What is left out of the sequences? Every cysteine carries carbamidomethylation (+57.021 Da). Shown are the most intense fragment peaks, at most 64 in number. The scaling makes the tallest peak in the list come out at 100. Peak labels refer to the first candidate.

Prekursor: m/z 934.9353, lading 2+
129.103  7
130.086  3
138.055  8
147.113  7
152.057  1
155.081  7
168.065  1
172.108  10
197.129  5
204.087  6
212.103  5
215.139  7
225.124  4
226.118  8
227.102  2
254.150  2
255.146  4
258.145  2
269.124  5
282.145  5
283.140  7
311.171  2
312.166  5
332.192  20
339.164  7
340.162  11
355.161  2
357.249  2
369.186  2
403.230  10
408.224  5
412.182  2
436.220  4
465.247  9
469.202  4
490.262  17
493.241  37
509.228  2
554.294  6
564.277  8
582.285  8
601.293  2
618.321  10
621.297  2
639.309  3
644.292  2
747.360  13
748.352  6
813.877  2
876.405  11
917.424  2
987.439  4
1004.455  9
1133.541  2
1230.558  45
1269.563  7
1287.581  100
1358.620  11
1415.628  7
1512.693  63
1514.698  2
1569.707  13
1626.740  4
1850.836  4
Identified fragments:
147.11 y(1)
332.19 y(3)
403.23 y(4)
490.26 y(5)
618.32 y(6)
747.36 y(7)
876.41 y(8)
1004.46 y(9)
1230.56 y(11)
1287.58 y(12)
644.29 y(12)(2+)
1358.62 y(13)
1415.63 y(14)
1512.69 y(15)
1569.71 y(16)
1626.74 y(17)
813.88 y(17)(2+)
582.29 b(7)
639.31 b(8)
129.10 y(1)-18
130.09 y(1)-17
258.15 y(2)-17
601.29 y(6)-17
987.44 y(9)-17
1269.56 y(12)-18
225.12 b(2)-18
282.15 b(3)-18
339.16 b(4)-18
436.22 b(5)-18
493.24 b(6)-18
564.28 b(7)-18
621.30 b(8)-18
215.14 a(2)
554.29 a(7)
155.08 internal-GP
212.10 internal-GGP
226.12 internal-PGA
227.10 internal-PE
269.12 internal-GGPG
283.14 internal-GPGA
355.16 internal-PEQ
412.18 internal-GPEQ
Interpretation: ELGGPGAGPEQEEQSAGQK (very high)
Calculated mass: 1867.8548 Da | Mass error: +0.7 ppm | Explained intensity: 84% | Backbone bonds with an ion: 15 of 18 | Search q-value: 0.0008 | Protein's organism: Mus musculus | Peptide ends: one end was not made by the enzyme

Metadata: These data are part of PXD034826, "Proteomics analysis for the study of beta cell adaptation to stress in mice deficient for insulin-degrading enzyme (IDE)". Biological source: Mus musculus. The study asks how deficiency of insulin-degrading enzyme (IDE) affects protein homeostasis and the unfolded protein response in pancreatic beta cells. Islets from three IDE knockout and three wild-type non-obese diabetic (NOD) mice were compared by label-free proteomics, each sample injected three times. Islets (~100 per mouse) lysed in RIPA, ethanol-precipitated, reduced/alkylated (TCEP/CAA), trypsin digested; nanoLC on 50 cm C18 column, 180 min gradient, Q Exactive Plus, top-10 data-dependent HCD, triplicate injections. Sample details: strain: NOD; material: pancreatic islets. Proteins were digested with trypsin. Where isotope peaks gave a fragment's charge, it was converted to its singly charged m/z.